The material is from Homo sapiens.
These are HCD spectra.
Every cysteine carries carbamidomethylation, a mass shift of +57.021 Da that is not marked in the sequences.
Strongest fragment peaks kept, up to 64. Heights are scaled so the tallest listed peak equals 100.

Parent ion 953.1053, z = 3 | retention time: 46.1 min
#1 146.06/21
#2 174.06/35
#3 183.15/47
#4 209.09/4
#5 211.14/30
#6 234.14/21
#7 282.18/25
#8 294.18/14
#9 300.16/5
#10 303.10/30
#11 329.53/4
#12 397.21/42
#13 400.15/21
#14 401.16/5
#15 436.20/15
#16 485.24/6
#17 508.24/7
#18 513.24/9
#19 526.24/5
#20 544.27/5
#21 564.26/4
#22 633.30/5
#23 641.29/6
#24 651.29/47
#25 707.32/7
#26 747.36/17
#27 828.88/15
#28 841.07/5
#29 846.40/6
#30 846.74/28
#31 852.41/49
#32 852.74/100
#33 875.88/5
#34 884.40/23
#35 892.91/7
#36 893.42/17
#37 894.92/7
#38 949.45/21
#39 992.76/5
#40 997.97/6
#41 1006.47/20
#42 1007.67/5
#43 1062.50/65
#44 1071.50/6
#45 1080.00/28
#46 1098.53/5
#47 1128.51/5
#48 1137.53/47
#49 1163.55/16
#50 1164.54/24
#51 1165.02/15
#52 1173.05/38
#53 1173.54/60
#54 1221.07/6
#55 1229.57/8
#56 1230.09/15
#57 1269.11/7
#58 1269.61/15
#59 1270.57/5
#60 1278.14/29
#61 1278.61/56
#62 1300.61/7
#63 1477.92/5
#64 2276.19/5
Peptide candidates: {"[Acetyl]-MEPLADFNLQNNQHTPNTVSQSDSK": "99%"}
Modifications: acetylation on the N-terminus | Chemical formula: C119H185N35O45S | Calculated mass: 2856.2985 Da | Mass error: -1.5 ppm | Explained intensity: 71% | Cleavages seen: 17 of 24 | Stretches of unproven order: N11-Q13, P16-V19, S22-D23, S24-K25
What each peak is:
* 146.06 = a1
* 174.06 = b1
* 183.15 = internal PL-CO
* 211.14 = internal PL
* 234.14 = y2
* 282.18 = internal PLA
* 300.16 = internal LAD
* 303.10 = b2
* 397.21 = internal PLAD
* 400.15 = b3
* 436.20 = y4
* 485.24 = a4
* 513.24 = b4
* 564.26 = y5
* 651.29 = y6
* 828.88 = y15^2+
* 852.41 = y23^3+
* 852.74 = y23^3+ isotope
* 884.40 = y16-NH3^2+
* 892.91 = y16^2+
* 949.45 = y17^2+
* 997.97 = y18-NH3^2+
* 1006.47 = y18^2+
* 1062.50 = y10
* 1071.50 = y19-NH3^2+
* 1080.00 = y19^2+
* 1128.51 = y20-H2O^2+
* 1137.53 = y20^2+
* 1163.55 = y11
* 1164.54 = y21-NH3^2+
* 1173.05 = y21^2+
* 1221.07 = y22-NH3^2+
* 1229.57 = y22^2+
* 1269.11 = y23-H2O^2+
* 1269.61 = y23-NH3^2+
* 1300.61 = y12